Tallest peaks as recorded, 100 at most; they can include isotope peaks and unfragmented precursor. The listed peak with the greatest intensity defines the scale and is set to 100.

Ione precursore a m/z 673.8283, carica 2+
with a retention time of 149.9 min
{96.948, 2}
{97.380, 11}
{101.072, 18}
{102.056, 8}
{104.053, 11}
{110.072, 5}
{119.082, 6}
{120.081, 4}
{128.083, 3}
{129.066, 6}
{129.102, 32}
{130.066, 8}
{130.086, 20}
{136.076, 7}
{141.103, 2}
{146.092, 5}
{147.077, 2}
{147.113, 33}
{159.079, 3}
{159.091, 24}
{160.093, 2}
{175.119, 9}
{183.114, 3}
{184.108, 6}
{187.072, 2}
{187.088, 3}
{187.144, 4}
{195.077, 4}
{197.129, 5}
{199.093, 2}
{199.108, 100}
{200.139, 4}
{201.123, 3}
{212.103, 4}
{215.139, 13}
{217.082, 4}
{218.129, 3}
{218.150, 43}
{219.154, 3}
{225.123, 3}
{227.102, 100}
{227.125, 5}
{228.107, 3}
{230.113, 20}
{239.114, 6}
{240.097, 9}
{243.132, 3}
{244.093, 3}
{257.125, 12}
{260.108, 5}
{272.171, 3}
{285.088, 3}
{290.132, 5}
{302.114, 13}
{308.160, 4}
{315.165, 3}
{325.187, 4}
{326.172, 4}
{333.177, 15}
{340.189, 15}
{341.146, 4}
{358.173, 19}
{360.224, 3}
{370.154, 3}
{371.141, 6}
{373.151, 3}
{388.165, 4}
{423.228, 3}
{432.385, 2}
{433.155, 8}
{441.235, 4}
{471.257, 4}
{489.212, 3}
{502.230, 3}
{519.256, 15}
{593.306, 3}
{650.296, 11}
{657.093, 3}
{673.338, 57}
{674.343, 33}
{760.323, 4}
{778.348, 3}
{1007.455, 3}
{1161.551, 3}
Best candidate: PELTQQMWDAK (99%)
Chemical formula: C59H91N15O19S
Calculated mass: 1345.6336 Da
Intensity explained: 70%
Backbone bonds with an ion: 9 of 10
Protein: Tubulin beta-1/beta-2 chain (TUBB1, P04690)
Organism: Chlamydomonas reinhardtii
Observed mass: 1345.642 Da
Termini: one end was not made by the enzyme
Order not fixed by the main ion series: P1-E2
Marked peaks: y1 (147.11), y2 (218.15), y3 (333.18), y4 (519.26), y5 (650.30), y6 (778.35), y8 (1007.46), b2 (227.10), b3 (340.19), b4 (441.24), y1-H2O (129.10), y1-NH3 (130.09), y2-H2O (200.14), y2-NH3 (201.12), y3-H2O (315.17), y4-NH3 (502.23), b4-H2O (423.23), a2 (199.11), DA internal (187.07), LT-CO internal (187.14), LT-H2O internal (197.13), TQ-H2O internal (212.10), LT internal (215.14), EL-H2O internal (225.12), TQ internal (230.11), EL internal (243.13), QQ internal (257.13), QM internal (260.11), WD internal (302.11), TQQ internal (358.17), WDA internal (373.15), QQM internal (388.17), MWD internal (433.16), LTQQ internal (471.26), TQQM internal (489.21), Imm-Q (101.07), Imm-E (102.06), Imm-M (104.05), Imm-W (159.09), Imm-W M+1 (160.09), y2 M+1 (219.15), b2 M+1 (228.11)

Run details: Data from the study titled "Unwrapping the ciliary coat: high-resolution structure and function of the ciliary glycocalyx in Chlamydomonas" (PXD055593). Sample: Chlamydomonas reinhardtii. Isolated cilia lysed in Tris/SDS buffer with sonication, 60 µg protein digested with trypsin and desalted; nano-LC on a 50 cm C18 column, Q Exactive HF, in-source collision-induced dissociation MS/MS for N-glycopeptide identification. Sample details: strain: M32; genotype: wild type; material: isolated cilia. Digested with trypsin. Acquisition details: instrument Q Exactive HF, fragmentation HCD.